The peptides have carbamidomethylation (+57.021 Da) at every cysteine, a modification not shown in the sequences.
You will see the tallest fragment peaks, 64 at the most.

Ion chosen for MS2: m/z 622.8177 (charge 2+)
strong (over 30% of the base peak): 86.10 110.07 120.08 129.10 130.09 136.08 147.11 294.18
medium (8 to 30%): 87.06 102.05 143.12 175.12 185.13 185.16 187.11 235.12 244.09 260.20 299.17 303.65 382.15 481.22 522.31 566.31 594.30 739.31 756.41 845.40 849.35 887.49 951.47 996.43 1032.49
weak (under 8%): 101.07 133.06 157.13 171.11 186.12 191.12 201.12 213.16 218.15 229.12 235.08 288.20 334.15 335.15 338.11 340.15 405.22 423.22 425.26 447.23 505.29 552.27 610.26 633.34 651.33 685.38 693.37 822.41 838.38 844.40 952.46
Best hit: LVN[Ammonia-loss]HFVEEFK
Confidence: 0.70
Also possible: none close
Observed mass: 1243.621 Da
Peak identities:
147.11	y1
294.18	y2
423.22	y3
552.27	y4
651.33	y5
1032.49	y8
213.16	b2
447.23	b4
594.30	b5
693.37	b6
822.41	b7
951.47	b8
129.10	y1-H2O
130.09	y1-NH3
405.22	y3-H2O
185.16	a2
566.31	a5
201.12	internal-VE-CO
229.12	internal-VE
235.08	internal-N[Ammonia-loss]H
334.15	internal-VN[Ammonia-loss]H
382.15	internal-N[Ammonia-loss]HF
481.22	internal-VN[Ammonia-loss]HF
86.10	imm L/I
102.05	imm E
110.07	imm H
120.08	imm F

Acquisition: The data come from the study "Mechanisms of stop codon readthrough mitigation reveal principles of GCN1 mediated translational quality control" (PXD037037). Species in the dataset: Caenorhabditis elegans and Homo sapiens. The protein sample was treated with trypsin for digestion. The peptide ions were fragmented by HCD; the mass spectrometer was Q Exactive HF.